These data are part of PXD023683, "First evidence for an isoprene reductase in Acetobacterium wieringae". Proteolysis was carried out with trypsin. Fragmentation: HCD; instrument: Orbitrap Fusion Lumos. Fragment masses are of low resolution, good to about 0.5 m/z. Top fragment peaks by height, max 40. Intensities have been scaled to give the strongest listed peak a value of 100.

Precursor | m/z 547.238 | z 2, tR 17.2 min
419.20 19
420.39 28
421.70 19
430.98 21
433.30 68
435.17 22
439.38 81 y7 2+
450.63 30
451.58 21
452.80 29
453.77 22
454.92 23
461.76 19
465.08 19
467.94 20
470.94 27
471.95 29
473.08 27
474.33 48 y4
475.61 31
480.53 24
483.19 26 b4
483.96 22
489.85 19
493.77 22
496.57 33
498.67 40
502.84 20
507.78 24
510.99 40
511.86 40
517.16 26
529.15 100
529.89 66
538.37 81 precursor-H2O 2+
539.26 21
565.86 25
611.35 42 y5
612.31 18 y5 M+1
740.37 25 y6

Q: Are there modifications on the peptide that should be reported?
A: None.

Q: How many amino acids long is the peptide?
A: It contains 9 residues.

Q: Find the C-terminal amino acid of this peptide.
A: R, arginine.

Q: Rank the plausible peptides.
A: {"TDHEHSPDR": 0.95}

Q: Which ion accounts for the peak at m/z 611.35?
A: You are looking at y5 at m/z 611.35, which corresponds to the last 5 residues (HSPDR), charge 1+.

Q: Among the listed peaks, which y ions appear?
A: y4, y5, y6 and y7.